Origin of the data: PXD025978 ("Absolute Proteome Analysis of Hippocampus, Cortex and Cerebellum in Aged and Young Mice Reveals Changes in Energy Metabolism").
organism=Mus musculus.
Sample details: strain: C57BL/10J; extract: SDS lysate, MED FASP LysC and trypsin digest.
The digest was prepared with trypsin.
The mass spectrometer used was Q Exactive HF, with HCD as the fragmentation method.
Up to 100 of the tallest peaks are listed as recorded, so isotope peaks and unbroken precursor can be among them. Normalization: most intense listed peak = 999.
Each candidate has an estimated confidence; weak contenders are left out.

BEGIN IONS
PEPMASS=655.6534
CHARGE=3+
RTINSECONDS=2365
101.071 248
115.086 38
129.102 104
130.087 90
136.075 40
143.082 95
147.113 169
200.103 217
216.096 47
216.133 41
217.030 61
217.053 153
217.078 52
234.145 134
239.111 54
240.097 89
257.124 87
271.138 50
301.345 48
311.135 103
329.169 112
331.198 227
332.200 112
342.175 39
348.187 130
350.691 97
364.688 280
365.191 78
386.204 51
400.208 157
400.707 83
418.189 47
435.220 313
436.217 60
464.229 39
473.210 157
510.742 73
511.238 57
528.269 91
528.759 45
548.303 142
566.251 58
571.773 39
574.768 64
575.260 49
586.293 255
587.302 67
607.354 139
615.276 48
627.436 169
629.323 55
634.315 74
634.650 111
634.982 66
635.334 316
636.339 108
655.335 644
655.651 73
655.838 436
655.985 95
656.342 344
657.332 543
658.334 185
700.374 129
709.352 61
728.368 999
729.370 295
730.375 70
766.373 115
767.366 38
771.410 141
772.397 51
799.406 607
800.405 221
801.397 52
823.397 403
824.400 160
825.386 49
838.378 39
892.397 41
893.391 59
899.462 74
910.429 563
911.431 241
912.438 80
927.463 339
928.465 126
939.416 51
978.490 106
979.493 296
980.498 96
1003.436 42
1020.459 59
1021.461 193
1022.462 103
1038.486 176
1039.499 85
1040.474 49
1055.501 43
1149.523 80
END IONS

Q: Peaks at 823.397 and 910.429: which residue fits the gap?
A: Between the peaks lies a gap of 87.032, matching serine (S), for which the residue mass is 87.032.

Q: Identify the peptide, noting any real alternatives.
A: NRSDIAAAQQSGMSLSNSK
Estimated confidence: near certain
Next best: none in contention

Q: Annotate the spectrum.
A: y1 147.113, y2 234.145, y3 348.187, y4 435.220, y5 548.303, y6 635.334, y7 766.373, y8 823.397, y9 910.429, y10 1038.486, b4 473.210, b5 586.293, b6 657.332, b6++ 329.169, b7 728.368, b7++ 364.688, b8 799.406, b8++ 400.208, b9 927.463, b10++ 528.269, y1-H2O 129.102, y1-NH3 130.087, y2-H2O 216.133, y4-NH3 418.189, y10-NH3 1021.461, y10-H2O++ 510.742, y11-NH3 1149.523, y11-H2O++ 574.768, y11-NH3++ 575.260, a7 700.374, a8 771.410, prec+++ 655.651, int(AA-CO) 115.086, int(AA) 143.082, int(AQ) 200.103, int(QS) 216.096, int(QQ) 257.124, int(AAQ) 271.138, int(AAAQ) 342.175, imm Q 101.071, b7++ isotope 365.191, b8++ isotope 400.707, b5 isotope 587.302, y6 isotope 636.339, prec+++ isotope 655.985, b6 isotope 658.334, b7 isotope 729.370, b7 2nd isotope 730.375, b8 isotope 800.405, y8 isotope 824.400, y9 isotope 911.431, y9 2nd isotope 912.438, b9 isotope 928.465, y10-NH3 isotope 1022.462

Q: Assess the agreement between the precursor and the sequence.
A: The m/z should be 655.6533 in theory, so the error is +0.1 ppm.

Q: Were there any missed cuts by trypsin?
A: The missed-cleavage count is 1, with no cut after R2.